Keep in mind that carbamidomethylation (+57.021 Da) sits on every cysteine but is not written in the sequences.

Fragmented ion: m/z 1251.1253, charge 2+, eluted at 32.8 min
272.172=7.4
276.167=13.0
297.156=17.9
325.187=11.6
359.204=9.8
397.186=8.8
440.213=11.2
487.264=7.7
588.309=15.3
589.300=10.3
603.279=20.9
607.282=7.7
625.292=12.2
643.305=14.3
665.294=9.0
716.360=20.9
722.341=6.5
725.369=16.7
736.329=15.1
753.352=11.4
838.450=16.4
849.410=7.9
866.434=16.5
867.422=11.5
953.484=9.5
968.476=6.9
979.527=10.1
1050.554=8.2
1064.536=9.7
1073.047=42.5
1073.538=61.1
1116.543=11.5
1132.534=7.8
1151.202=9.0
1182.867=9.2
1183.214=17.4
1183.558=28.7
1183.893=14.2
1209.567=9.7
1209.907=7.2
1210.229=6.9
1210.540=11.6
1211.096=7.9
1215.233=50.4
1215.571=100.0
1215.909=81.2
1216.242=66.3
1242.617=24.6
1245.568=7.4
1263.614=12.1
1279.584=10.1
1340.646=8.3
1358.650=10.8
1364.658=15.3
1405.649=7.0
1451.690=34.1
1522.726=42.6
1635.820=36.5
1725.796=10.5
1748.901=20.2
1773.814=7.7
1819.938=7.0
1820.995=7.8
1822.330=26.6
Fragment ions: 272.17: y2 +PR | 359.20: y3 +S | 487.26: y4 +Q | 588.31: y5 +T | 725.37: y6 +H | 838.45: y7 +L | 953.48: y8 +D | 1116.54: y9 +Y | 1263.61: y10 +F | 1364.66: y11 +T | 1451.69: y12 +S | 1522.73: y13 +A | 1635.82: y14 +L | 1748.90: y15 +L | 1819.94: y16 +A | 1073.05: y19(2+) +PNN | 753.35: b8 | 866.43: b9 +L | 979.53: b10 +L | 1050.55: b11 +A | 1064.54: y19-17(2+) | 665.29: b7-17 | 736.33: b8-17 | 849.41: b9-17 | 1242.62: precursor-17(2+) | 397.19: PNNA internal | 440.21: LDPN internal
Suggested sequence: AGLDPNNALLASTFYDLHTQSPR
Chance of being right: 0.99
Chemical formula: C110H169N31O36 | Calculated monoisotopic mass: 2500.2347 Da | Cleavages seen: 16 of 22 | Residues whose order the peaks leave open: A1-D4, P5-N7, P22-R23

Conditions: Species of origin: Myxococcus xanthus DK 1622. Sample conditions: strain: DK1622 background; material: cells. Protease: trypsin. For these measurements the instrument was Orbitrap Exploris 480 and fragmentation was done by HCD.